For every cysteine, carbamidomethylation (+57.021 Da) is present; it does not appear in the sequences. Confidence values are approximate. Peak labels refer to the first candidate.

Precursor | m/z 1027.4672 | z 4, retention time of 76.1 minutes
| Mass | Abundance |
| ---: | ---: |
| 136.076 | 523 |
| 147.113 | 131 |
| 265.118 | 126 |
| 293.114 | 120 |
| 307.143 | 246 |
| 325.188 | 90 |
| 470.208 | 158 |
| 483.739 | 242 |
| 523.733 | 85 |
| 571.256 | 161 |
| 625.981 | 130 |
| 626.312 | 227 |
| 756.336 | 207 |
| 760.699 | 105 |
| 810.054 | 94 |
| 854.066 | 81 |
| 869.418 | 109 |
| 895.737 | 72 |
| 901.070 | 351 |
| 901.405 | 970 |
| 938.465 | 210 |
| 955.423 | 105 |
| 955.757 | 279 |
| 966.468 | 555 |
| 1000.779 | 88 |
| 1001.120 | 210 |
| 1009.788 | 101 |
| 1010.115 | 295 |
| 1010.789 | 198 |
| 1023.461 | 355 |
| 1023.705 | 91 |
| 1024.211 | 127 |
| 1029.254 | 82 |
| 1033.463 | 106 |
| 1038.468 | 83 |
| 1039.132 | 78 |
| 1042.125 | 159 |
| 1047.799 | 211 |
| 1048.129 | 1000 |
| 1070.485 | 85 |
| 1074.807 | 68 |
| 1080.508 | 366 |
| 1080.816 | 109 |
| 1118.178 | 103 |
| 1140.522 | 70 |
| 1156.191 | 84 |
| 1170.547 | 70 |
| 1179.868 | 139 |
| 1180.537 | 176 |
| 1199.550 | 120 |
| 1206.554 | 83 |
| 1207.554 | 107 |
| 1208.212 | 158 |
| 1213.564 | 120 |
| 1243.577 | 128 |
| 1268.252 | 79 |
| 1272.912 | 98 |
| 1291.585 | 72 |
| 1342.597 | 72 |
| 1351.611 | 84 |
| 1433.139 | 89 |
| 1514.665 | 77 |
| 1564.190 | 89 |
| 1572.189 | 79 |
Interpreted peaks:
y1: 147.113
y2: 307.143
y3: 470.208
y4: 571.256
y6: 756.336
y7: 869.418
y8: 966.468
y8(2+): 483.739
y9: 1080.508
y10: 1243.577
b2: 293.114
b16(2+): 938.465
b16(3+): 625.981
b21(2+): 1213.564
b23(3+): 901.070
b24(3+): 955.423
b25(3+): 1009.788
b26(3+): 1047.799
b23-NH3(2+): 1342.597
a2: 265.118
internal NPI: 325.188
imm Y: 136.076
b16(3+) 13C: 626.312
b23(3+) 13C: 901.405
b24(3+) 13C: 955.757
b25(3+) 13C: 1010.115
Possible identities:
1) YEAQASFGSRHRTRIDGQSMFCDYYNPINATYCK - very likely
Mods: only the fixed ones; Mass error: +3.4 ppm; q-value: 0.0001; From protein: CXXC-type zinc finger protein 1 (LOC113498880, A0A7E5W2I5); Location: 345-378; Order not fixed by the main ion series: Y1-E2, A3-D16, G17-F21, C22-D23, N29-A30

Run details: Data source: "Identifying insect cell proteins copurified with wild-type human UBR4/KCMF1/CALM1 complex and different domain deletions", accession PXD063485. Biological source: Trichoplusia ni. Sample details: strain: High Five cells; material: purified recombinant human UBR4/KCMF1/CALM1 complex with copurified insect proteins; extract: HisTrap affinity and size-exclusion purification. Protease for the digest: trypsin. The fragmentation method was HCD, and the measurements were made on Orbitrap Exploris 480.